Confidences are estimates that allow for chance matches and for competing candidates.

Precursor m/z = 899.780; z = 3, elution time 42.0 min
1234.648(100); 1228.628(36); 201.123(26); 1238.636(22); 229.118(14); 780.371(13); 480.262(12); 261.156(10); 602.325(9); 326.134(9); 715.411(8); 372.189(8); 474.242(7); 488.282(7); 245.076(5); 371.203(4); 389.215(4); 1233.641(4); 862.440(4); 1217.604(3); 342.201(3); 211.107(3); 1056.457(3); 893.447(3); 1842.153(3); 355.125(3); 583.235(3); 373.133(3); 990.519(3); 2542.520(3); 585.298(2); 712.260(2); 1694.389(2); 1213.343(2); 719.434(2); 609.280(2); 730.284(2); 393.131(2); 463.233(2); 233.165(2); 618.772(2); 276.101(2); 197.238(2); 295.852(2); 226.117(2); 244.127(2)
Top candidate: AAVFRGRMSMKEVDEQM[+15.9949]LNVQNK [more likely than not, 70%]; AAVFRGRM[+15.9949]SMKEVDEQMLNVQNK [less likely, 10%]; AAVFRGRMSM[+15.9949]KEVDEQMLNVQNK [less likely, 10%]
Observed mass: 2696.318 Da
Explained peaks (top candidate): 261.16 y2, 602.33 y5, 715.41 y6, 372.19 y3-NH3, 488.28 y4, 371.20 b4-H2O, 389.22 b4, 862.44 y7, 585.30 y5-NH3, 609.28 y10-NH3²⁺, 244.13 y2-NH3

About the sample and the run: Material from Homo sapiens was analysed. Recorded for this sample: material: cultured cells; fraction: HILIC fraction 11. Fragmentation technique: HCD.